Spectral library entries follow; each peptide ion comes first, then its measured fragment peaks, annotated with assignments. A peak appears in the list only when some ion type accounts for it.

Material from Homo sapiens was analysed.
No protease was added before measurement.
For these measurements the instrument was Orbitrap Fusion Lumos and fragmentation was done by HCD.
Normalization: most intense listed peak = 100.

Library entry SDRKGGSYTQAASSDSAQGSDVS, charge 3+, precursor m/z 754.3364
186.087 5 int QG
187.108 16 y2-H2O
200.103 5 int QA
205.118 12 y2
215.103 5 int DV
230.113 5 int TQ
242.077 9 int GSD-H2O
260.087 7 int GSD
302.135 4 y3-H2O
361.135 6 int ASSD
388.147 15 int QGSD
531.752 4 b10-H2O++
540.756 6 b10++
567.767 4 b11-NH3++
576.277 12 b11++
603.286 5 b12-NH3++
611.794 19 b12++
646.305 5 b13-H2O++
655.312 13 b13++
698.828 4 b14++
747.337 6 b15-H2O++
747.829 4 b15-NH3++
756.339 31 b15++
790.851 35 b16-H2O++
799.855 32 b16++
826.370 20 b17-H2O++
826.872 23 b17-H2O++ isotope
835.376 33 b17++
851.399 4 b8
890.401 6 b18-H2O++
890.895 9 b18-NH3++
899.404 28 b18++
899.906 38 b18++ isotope
927.915 16 b19++
952.447 5 b9
962.432 6 b20-H2O++
971.439 6 b20++
1019.942 9 b21-H2O++
1020.435 23 b21-NH3++
1028.944 100 b21++
1078.977 5 y22-NH3++
1080.509 7 b10
1151.543 11 b11
1222.578 13 b12
1309.612 5 b13
1511.668 4 b15
Confidence in the match: 99%

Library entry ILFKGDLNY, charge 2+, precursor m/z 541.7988
120.081 23 Imm-F
136.076 100 Imm-Y
182.081 41 y1
199.181 67 a2
201.123 8 int DL-CO
227.175 28 b2
228.135 5 int LN
229.118 4 int DL
276.171 13 int FK
279.098 7 y2-NH3
286.140 4 int GDL
296.124 7 y2
374.244 4 b3
414.234 7 int KGDL
448.219 5 int FKGD
674.387 19 b6
692.326 5 y6-NH3
709.349 10 y6
759.476 4 a7
787.473 21 b7
838.407 4 y7-H2O
839.393 24 y7-NH3
856.420 57 y7
884.485 10 b8-NH3
901.515 15 b8
952.479 12 y8-NH3
969.503 18 y8
Confidence in the match: 99%

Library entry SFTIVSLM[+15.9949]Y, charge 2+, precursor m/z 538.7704
120.081 36 Imm-F
136.076 37 Imm-Y
182.081 45 y1
207.113 100 a2
235.108 34 b2
265.118 18 y2-CH4SO
311.106 27 y2-H2O
318.145 27 b3-H2O
329.116 65 y2
336.155 23 b3
348.159 11 int SLM[+15.9949]
431.230 16 b4-H2O
442.202 10 y3
447.227 11 int VSLM[+15.9949]
529.235 9 y4
564.302 12 y5-CH4SO
628.300 8 y5
730.415 13 b7-H2O
778.436 8 y7-CH4SO
Confidence in the match: 99%

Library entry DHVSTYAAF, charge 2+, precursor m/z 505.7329
110.071 6 Imm-H
115.087 4 int AA-CO
120.081 53 Imm-F
136.076 30 Imm-Y
143.082 4 int AA
166.086 100 y1
237.123 29 y2
237.135 2 int HV
253.093 24 b2
265.118 15 int TY
334.151 2 b3-H2O
352.161 34 b3
387.675 2 b7++
421.182 3 b4-H2O
423.195 2 b8++
439.194 8 b4
522.230 22 b5-H2O
540.241 12 b5
685.294 37 b6-H2O
703.305 30 b6
746.345 7 a7
756.331 13 b7-H2O
774.342 65 b7
817.384 5 a8
827.370 6 b8-H2O
845.379 21 b8
Confidence in the match: 99%

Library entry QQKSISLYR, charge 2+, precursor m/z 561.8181
136.076 8 Imm-Y
175.119 9 y1
239.114 10 b2-H2O
240.098 6 b2-NH3
257.124 3 b2
321.157 3 y2-NH3
338.182 3 y2
367.210 2 b3-H2O
368.193 2 b3-NH3
433.760 4 y7++
451.267 3 y3
455.226 4 b4-NH3
488.783 3 y8-H2O++
538.299 20 y4
552.812 100 p-H2O++
651.383 15 y5
720.399 2 y6-H2O
738.415 41 y6
866.510 34 y7
Confidence in the match: 99%